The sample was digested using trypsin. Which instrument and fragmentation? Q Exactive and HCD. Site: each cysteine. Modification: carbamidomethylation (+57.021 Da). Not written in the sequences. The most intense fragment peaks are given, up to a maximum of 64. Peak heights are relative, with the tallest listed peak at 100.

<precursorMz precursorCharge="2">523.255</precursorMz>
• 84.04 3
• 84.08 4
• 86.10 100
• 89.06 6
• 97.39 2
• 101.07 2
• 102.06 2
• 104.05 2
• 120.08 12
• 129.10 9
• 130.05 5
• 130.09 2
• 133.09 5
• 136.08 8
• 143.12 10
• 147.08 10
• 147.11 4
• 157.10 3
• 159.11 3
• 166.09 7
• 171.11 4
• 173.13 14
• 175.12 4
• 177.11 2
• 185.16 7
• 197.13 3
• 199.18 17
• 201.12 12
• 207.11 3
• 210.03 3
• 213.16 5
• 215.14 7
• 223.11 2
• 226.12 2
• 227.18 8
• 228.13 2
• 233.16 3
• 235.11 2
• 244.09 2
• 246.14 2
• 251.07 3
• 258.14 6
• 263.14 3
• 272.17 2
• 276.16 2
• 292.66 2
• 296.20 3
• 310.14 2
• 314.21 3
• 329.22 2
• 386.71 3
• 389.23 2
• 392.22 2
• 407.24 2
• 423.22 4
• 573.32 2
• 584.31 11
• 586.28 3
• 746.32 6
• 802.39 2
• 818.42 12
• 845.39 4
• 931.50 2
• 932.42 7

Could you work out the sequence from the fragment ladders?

The neutral mass is 1044.495 Da for the 2+ precursor at m/z 523.255.

y series from the C-terminal end, starting value H2O + H+ (19.018):
y1 147.11: +128.09 = K
y2 276.16: +129.05 = E
y3 423.22: +147.06 = F
y4 586.28: +163.06 = Y
y5 746.32: +160.04 = C(+57.02)
y6 845.39: +99.07 = V
y7 932.42: +87.03 = S
How far from the last y ion to MH+? 113.08 = L/I

The match is the peptide ISVCYFEK. Its calculated mass is 1044.495 Da. The ladders do not distinguish L from I.

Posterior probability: 99%
Peak assignments: 86.10: imm L/I, 173.13: a2+, 120.08: imm F, 201.12: b2+, 129.10: y1-H2O+, 136.08: imm Y, 932.42: y7+, 258.14: y2-H2O+, 746.32: y5+, 845.39: y6+, 147.11: y1+, 84.08: imm K-NH3, 423.22: y3+, 586.28: y4+, 84.04: imm E-H2O, 102.06: imm E, 276.16: y2+, 130.09: y1-NH3+